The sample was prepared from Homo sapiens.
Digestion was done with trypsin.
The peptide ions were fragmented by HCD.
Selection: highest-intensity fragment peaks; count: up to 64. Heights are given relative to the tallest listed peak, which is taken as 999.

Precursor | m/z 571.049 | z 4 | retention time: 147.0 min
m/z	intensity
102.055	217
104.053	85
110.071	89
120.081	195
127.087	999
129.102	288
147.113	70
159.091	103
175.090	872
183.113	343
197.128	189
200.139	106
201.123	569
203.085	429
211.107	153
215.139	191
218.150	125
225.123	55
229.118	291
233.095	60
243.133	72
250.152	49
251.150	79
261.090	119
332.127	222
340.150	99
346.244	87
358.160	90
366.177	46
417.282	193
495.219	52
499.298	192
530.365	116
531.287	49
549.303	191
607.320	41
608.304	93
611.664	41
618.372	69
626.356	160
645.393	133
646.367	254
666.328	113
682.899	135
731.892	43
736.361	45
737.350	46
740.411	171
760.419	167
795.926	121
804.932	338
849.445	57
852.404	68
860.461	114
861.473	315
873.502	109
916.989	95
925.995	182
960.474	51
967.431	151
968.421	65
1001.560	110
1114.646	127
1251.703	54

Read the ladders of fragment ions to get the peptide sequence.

The neutral mass of the precursor (m/z 571.049, 4+) is 2280.167 Da.

Here is the y series, read from the C-terminus and starting from water plus a proton (19.018):
y1 147.113: +128.095 = K
y2 218.150: +71.037 = A
y3 346.244: +128.094 = K
y4 417.282: +71.038 = A
y5 530.365: +113.083 = L/I
y6 645.393: +115.028 = D
y7 760.419: +115.026 = D
y8 873.502: +113.083 = L/I
y9 1001.560: +128.058 = Q
y10 1114.646: +113.086 = L/I
y11 1251.703: +137.057 = H
Delta (MH+ - last y): 1029.47 = an unread stretch

b ions, from the N-terminus, starting at a proton (1.007):
b2 203.085: +202.078 = a mass that would fit A + M, or D + S, or T + T
b3 332.127: +129.042 = E

Between the cleavages of b 332.127 and y 1251.703, by the precursor mass: 698.35 = an unread stretch

So far the sequence reads (202.078 Da)E(698.35 Da)HLQLDDLAKAK, with masses in place of the unread parts. L is written for L/I.

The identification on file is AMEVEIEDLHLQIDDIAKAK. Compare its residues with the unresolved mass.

AM weighs 202.078, for the gap of 202.078.
VEIEDL weighs 698.349, for the gap of 698.35.
Calculated mass 2280.167 Da; observed 2280.167 Da.

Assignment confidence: firm
Fragment matches:
mz,ion
102.055,E immonium
104.053,M immonium
110.071,H immonium
129.102,y1-18
147.113,y1
175.090,a2
200.139,y2-18
201.123,y2-17
203.085,b2
211.107,internal EV-18
215.139,internal EI-28
218.150,y2
225.123,internal EI-18
229.118,internal EV
233.095,internal ME-28
243.133,internal EI
251.150,internal LH
261.090,internal ME
332.127,b3
340.150,internal EVE-18
346.244,y3
358.160,internal EVE
366.177,internal DLH
417.282,y4
495.219,internal EDLH
530.365,y5
626.356,y11(2+)
645.393,y6
682.899,y12(2+)
731.892,y13-17(2+)
740.411,y13(2+)
760.419,y7
795.926,y14-18(2+)
804.932,y14(2+)
861.473,y15(2+)
873.502,y8
916.989,y16-18(2+)
925.995,y16(2+)
1001.560,y9
1114.646,y10
1251.703,y11